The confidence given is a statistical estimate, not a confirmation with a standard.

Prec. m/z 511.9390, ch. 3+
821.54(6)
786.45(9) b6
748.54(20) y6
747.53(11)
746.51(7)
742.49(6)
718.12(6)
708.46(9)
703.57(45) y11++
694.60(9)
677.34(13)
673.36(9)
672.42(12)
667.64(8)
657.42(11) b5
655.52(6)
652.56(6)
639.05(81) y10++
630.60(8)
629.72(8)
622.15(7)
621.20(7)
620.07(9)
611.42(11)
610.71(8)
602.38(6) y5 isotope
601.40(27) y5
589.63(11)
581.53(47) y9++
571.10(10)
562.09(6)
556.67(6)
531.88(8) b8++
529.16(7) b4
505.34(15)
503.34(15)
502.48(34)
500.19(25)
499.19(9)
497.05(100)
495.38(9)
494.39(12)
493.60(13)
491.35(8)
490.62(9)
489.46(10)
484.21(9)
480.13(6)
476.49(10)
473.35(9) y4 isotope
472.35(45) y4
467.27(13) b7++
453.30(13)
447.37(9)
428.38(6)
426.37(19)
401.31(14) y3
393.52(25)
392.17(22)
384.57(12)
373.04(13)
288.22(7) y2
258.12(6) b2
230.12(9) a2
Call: (+57.02)-AEDRKEFEALLR
Confidence: more likely than not

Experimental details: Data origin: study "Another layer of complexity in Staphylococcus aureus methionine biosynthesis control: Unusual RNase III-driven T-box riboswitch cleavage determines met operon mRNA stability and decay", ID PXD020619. The origin of the sample is Staphylococcus aureus subsp. aureus str. Newman. The sample: strain: Newman; material: cells; medium: chemically defined medium without methionine; treatment: methionine addition after methionine deprivation; dose: 10 mM methionine; time: 240 min after methionine addition; method: Orbitrap Elite, label-free. The protease used was trypsin. Acquired with CID fragmentation. The fragment scans are low resolution (about ±0.5 m/z).